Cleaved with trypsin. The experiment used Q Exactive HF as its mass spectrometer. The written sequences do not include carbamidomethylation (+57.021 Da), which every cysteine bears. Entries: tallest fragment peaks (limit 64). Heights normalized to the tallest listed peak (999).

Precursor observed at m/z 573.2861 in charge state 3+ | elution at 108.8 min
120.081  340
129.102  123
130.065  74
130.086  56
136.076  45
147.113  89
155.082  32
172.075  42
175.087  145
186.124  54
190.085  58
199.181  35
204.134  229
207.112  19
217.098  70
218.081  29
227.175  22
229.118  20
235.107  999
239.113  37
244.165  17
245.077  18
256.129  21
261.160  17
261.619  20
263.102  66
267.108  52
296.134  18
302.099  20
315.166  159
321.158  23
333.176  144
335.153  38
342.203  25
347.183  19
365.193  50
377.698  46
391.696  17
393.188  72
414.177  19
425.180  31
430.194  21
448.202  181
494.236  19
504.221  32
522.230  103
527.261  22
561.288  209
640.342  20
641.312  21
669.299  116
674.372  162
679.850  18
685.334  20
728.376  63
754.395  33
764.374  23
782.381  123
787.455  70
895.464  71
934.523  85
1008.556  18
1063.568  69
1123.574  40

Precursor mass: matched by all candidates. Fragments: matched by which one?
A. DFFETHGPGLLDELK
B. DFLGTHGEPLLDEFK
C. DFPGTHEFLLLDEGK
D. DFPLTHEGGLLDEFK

C
b and y ions matched: 4 for A, 3 for B, 12 for C and 4 for D.

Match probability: 99%
Assigned peaks:
147.113  y1
204.134  y2
333.176  y3
448.202  y4
561.288  y5
674.372  y6
787.455  y7
934.523  y8
1063.568  y9
679.850  y12++
728.376  y13++
263.102  b2
129.102  y1-H2O
130.086  y1-NH3
186.124  y2-H2O
315.166  y3-H2O
430.194  y4-H2O
235.107  a2
155.082  internal PG
199.181  internal LL-CO
227.175  internal LL
229.118  internal LD
239.113  internal TH
245.077  internal DE
256.129  internal PGT
261.160  internal FL
267.108  internal HE
296.134  internal GTH
302.099  internal DEG
342.203  internal LLD
393.188  internal PGTH
414.177  internal HEF
425.180  internal GTHE
522.230  internal PGTHE
527.261  internal HEFL
669.299  internal PGTHEF
120.081  immonium F